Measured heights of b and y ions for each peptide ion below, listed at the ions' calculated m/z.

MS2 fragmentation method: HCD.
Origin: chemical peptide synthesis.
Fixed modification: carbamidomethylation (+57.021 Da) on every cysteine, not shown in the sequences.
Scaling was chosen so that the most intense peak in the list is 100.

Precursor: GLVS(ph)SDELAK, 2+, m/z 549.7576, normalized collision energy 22
147.1128 11 y1
171.1128 30 b2
218.1499 12 y2
270.1812 22 b3
331.2340 5 y3
460.2766 5 y4
464.7048 100 y8++
521.2468 9 y9++
575.3035 8 y5
639.2385 1 b6
662.3356 11 y6
768.2811 1 b7
829.3339 65 y7
881.3652 2 b8
928.4023 23 y8
952.4023 2 b9

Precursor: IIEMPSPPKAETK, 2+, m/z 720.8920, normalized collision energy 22
147.1128 4 y1
227.1754 26 b2
248.1605 16 y2
356.2180 65 b3
377.2031 1 y3
385.7240 2 y7++
448.2402 2 y4
477.7664 16 y9++
487.2585 21 b4
543.2866 19 y10++
584.3112 2 b5
607.8079 40 y11++
664.3500 10 y12++
671.3433 3 b6
770.4407 14 y7
857.4727 6 y8
954.5255 100 y9
1085.5659 14 y10
1193.6234 11 b11
1214.6085 19 y11

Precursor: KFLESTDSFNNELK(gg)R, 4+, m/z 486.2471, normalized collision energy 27
175.1190 42 y1
276.1707 8 b2
387.2169 14 y5++
389.2547 41 b3
417.2568 68 y2
444.2383 33 y6++
454.7216 11 b8++
517.7725 41 y7++
518.2973 65 b4
530.3409 100 y3
561.2885 49 y8++
605.3293 42 b5
618.8020 54 y9++
659.3835 46 y4
669.3259 9 y10++
706.3770 15 b6
773.4265 59 y5
821.4039 22 b7
887.4694 45 y6
1034.5377 9 y7

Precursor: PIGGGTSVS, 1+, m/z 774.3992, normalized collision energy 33
211.1441 84 b2
268.1656 51 b3
325.1870 74 b4
382.2085 72 b5
483.2562 72 b6
570.2882 100 b7
669.3566 77 b8

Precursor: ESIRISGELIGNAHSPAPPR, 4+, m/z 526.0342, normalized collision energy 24
217.0819 1 b2
269.1608 1 y5++
369.2245 4 y3
372.8685 10 y11+++
381.2063 3 y7++
410.5632 6 y12+++
416.7249 2 y8++
436.7273 2 b8++
473.7463 6 y9++
493.2634 10 b14+++
502.2570 100 y10++
537.3143 8 y5
558.7991 63 y11++
591.3236 3 y17+++
599.3511 1 b5
615.3411 21 y12++
624.3464 4 y6
629.0182 5 y18+++
658.0289 3 y19+++
670.8621 1 b13++
679.8624 2 y13++
708.3731 8 y14++
743.4046 1 b7
751.8892 2 y15++
761.4053 3 y7
872.4472 8 b8
985.5313 7 b9
986.5398 3 y19++

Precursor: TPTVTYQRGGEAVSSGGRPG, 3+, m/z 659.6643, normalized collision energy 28
173.0921 6 y2
199.1077 16 b2
300.1554 6 b3
399.2238 6 b4
443.2361 5 y5
500.2715 2 b5
530.2681 8 y6
531.2723 3 b10++
593.7998 5 y13++
595.7936 3 b11++
617.3002 27 y7
631.3122 9 b12++
657.8291 8 y14++
680.8464 4 b13++
716.3686 6 y8
724.3624 2 b14++
739.3608 25 y15++
787.4057 5 y9
789.8846 100 y16++
839.4188 38 y17++
889.9426 62 y18++
902.9504 2 b18++
938.4690 7 y19++
1030.4912 2 y12
1190.5801 2 b11

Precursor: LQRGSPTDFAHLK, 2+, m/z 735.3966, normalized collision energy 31
147.1128 10 y1
242.1499 4 b2
260.1969 13 y2
397.2558 20 y3
428.2196 5 b8++
468.2929 6 y4
501.7538 5 b9++
537.2723 9 b10++
542.3045 4 b5
605.8018 100 b11++
614.8253 5 y11++
615.3613 19 y5
662.3439 35 b12++
855.4319 44 b8
928.4887 6 y8
1002.5003 11 b9
1072.5422 5 y10
1073.5375 81 b10
1210.5963 16 b11